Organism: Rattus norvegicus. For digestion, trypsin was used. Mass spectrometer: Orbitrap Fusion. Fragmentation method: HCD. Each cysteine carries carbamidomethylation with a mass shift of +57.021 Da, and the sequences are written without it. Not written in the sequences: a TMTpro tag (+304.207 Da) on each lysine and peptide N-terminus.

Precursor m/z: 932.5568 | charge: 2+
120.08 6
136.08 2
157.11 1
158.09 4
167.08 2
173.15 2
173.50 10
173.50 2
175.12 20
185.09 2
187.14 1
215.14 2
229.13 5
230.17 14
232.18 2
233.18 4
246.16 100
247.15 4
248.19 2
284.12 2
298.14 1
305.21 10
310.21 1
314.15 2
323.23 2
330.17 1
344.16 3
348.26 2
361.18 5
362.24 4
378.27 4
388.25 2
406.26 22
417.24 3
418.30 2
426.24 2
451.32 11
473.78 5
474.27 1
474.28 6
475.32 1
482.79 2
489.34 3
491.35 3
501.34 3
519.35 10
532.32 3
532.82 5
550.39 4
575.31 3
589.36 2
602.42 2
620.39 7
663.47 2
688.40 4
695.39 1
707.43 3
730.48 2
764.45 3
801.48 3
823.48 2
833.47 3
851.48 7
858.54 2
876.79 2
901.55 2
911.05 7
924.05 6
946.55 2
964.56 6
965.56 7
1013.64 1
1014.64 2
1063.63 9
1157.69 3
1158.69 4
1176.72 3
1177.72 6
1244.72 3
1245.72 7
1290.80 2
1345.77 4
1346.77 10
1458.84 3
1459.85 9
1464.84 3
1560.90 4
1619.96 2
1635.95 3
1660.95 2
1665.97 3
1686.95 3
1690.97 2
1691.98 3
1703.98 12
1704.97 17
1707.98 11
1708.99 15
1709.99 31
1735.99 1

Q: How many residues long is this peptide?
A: Residues: 15.

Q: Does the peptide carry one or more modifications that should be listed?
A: No, nothing to report.

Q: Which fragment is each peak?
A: 175.12 [y1+], 246.16 [y2+], 361.18 [y3+], 474.27 [y4+], 575.31 [y5+], 688.40 [y6+], 801.48 [y7+], 1013.64 [y9+], 1157.69 [y11+], 1244.72 [y12+], 1345.77 [y13+], 1458.84 [y14+], 406.26 [b1+], 519.35 [b2+], 620.39 [b3+], 707.43 [b4+], 764.45 [b5+], 851.48 [b6+], 964.56 [b7+], 1063.63 [b8+], 1176.72 [b9+], 157.11 [y1-H2O+], 158.09 [y1-NH3+], 229.13 [y2-NH3+], 344.16 [y3-NH3+], 501.34 [b2-H2O+], 833.47 [b6-H2O+], 946.55 [b7-H2O+], 378.27 [a1+], 491.35 [a2+], 823.48 [a6+], 187.14 [int. LT-CO], 215.14 [int. LT], 330.17 [int. TLD], 305.21 [cleaved tag], 965.56 [b7+ isotope], 1158.69 [y11+ isotope]

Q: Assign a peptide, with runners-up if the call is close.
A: TLTSGSLVLLTLDAR, probability 99%

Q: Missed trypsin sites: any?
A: The peptide contains none.